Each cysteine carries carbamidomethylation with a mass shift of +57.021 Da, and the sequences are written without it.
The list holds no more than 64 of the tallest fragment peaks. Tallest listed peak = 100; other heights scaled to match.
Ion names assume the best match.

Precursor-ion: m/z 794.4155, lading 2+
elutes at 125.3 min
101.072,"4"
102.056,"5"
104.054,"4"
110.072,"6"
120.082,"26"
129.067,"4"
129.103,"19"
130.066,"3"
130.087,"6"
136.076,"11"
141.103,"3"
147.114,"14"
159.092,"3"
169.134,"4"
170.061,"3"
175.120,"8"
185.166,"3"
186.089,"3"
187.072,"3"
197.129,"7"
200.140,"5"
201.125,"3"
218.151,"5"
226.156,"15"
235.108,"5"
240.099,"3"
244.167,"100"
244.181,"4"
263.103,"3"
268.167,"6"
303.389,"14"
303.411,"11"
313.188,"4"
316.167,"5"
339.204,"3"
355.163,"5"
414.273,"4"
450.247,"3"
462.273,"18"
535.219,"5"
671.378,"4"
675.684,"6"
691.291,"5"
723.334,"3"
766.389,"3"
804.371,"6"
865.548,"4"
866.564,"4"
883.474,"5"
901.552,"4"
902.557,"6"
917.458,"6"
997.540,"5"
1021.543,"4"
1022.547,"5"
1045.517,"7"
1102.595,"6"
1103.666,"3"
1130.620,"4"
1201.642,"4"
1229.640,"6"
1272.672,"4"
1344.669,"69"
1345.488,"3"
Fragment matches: 101.072 = immonium Q, 102.056 = immonium E, 104.054 = immonium M, 129.103 = y1-H2O, 130.087 = y1-NH3, 136.076 = immonium Y, 147.114 = y1, 187.072 = AD internal, 226.156 = y2-H2O, 244.167 = y2, 313.188 = QIA internal, 671.378 = y6, 691.291 = b5, 804.371 = b6, 917.458 = b7, 1045.517 = b8, 1201.642 = a10, 1229.640 = b10, 1344.669 = b11
Putative IDs: {"[Gln->pyro-Glu]-QRMYELIQIADPK": "99%"}
Formula: C71H114N18O21S
Monoisotopic mass: 1586.8127 Da
Matched intensity: 55%
Species: Drosophila melanogaster
Residues the ladder does not order: Q1-E5, I9-A10

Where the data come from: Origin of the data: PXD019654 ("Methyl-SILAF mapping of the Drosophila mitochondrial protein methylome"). The sample was taken from Drosophila melanogaster. Digested with trypsin. The peptide ions were fragmented by HCD.